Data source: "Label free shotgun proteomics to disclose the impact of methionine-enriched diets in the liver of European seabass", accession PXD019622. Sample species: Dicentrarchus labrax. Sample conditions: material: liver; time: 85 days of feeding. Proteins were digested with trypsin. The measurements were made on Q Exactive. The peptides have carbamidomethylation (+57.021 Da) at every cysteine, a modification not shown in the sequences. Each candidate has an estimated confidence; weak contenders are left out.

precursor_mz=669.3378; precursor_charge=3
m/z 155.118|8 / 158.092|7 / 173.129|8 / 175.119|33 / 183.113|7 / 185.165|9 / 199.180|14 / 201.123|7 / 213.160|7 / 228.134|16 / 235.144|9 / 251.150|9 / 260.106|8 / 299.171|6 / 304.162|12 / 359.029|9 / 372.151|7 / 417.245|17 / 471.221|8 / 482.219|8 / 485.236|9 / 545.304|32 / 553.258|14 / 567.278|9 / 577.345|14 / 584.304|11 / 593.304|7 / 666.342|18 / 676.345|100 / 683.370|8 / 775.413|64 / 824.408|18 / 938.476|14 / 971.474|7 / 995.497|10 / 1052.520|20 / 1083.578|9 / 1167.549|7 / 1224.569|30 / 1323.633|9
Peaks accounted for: 175.119 [y1 +R]; 304.162 [y2 +E]; 417.245 [y3 +L]; 545.304 [y4 +Q]; 676.345 [y5 +M]; 775.413 [y6 +V]; 938.476 [y7 +Y]; 995.497 [y8 +G]; 1052.520 [y9 +G]; 1167.549 [y10 +D]; 1224.569 [y11 +G]; 1323.633 [y12 +V]; 228.134 [b2 +LN]; 299.171 [b3 +A]; 485.236 [b5 +GE]; 584.304 [b6 +V]; 683.370 [b7 +V]; 158.092 [y1-NH3]; 567.278 [b6-NH3]; 666.342 [b7-NH3]; 260.106 [internal-MQ]; 372.151 [internal-NAGE]
Proposed sequence: LNAGEVVVGDGGYVMQLER
Conf.: 99%
Alternative assignments: n/a
Molecular formula: C86H140N24O29S
Calculated mass: 2004.9939 Da
Backbone bonds with an ion: 16 of 18
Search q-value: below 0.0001
Neutral mass: 2004.992 Da
Stretches of unproven order: L1-N2, G4-E5